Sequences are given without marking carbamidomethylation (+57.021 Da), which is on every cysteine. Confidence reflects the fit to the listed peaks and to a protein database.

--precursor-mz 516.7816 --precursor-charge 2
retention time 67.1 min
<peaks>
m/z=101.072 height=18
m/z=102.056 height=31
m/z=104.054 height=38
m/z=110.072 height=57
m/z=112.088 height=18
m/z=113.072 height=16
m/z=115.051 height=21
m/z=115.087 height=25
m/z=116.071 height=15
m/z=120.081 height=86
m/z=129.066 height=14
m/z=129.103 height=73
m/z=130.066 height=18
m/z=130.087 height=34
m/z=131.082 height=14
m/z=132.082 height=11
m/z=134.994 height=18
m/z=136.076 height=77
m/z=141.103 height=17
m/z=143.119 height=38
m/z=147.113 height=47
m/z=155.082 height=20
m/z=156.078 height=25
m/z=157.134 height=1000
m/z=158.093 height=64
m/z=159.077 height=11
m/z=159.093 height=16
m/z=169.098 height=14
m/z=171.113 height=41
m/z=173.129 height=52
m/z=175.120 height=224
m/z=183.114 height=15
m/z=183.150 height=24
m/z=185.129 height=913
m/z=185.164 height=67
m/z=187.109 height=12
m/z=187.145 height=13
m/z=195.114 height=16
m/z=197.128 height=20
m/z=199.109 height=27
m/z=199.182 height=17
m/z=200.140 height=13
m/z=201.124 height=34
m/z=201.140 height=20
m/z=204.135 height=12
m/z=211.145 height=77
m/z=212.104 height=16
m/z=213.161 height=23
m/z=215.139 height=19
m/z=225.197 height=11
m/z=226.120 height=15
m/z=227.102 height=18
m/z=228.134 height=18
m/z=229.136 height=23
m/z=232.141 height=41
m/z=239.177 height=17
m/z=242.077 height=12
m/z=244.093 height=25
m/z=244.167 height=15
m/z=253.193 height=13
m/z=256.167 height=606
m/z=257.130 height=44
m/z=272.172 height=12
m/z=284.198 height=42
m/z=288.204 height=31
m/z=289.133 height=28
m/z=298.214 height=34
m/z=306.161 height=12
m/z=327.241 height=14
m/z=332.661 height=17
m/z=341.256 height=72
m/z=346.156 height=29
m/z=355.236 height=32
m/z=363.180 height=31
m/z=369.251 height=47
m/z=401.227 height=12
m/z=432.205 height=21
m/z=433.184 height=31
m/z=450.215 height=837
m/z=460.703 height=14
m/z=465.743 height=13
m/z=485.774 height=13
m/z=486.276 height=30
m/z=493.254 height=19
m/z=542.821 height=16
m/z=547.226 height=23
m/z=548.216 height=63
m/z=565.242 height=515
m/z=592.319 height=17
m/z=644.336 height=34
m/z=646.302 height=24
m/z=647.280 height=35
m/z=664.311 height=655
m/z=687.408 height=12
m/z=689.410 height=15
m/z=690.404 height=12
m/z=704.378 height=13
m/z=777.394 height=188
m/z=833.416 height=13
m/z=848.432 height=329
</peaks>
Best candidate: ALAIVN[Deamidated]SGMR
Probability correct: 0.99
Mods: deamidation on N6
Formula: C43H77N13O14S
Theoretical neutral mass: 1031.5434 Da
Mass error: +5.1 ppm
Intensity explained: 78%
Backbone bonds with an ion: 8 of 9
Source protein: Aldehyde oxidase (AOX1, Q06278)
Position in protein: 437-446
Identified fragments: 157.13 [a2], 185.13 [b2], 450.22 [y4], 664.31 [y6], 256.17 [b3], 565.24 [y5], 848.43 [y8], 175.12 [y1], 777.39 [y7], 341.26 [a4], 185.16 [internal-IV-CO], 158.09 [y1-NH3], 548.22 [y5-NH3], 369.25 [b4], 284.20 [internal-AIV], 104.05 [imm M], 647.28 [y6-NH3], 298.21 [internal-LAI], 433.18 [y4-NH3], 363.18 [y3], 346.16 [y3-NH3], 289.13 [y2-NH3], 646.30 [y6-H2O], 547.23 [y5-H2O], 213.16 [internal-IV], 432.21 [y4-H2O], 112.09 [imm R-NH3], 332.66 [y6 2+], 306.16 [y2]

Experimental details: Biological source: Homo sapiens. Recorded for this sample: method: Q Exactive, LC-MS/MS. Fragmentation mode: HCD.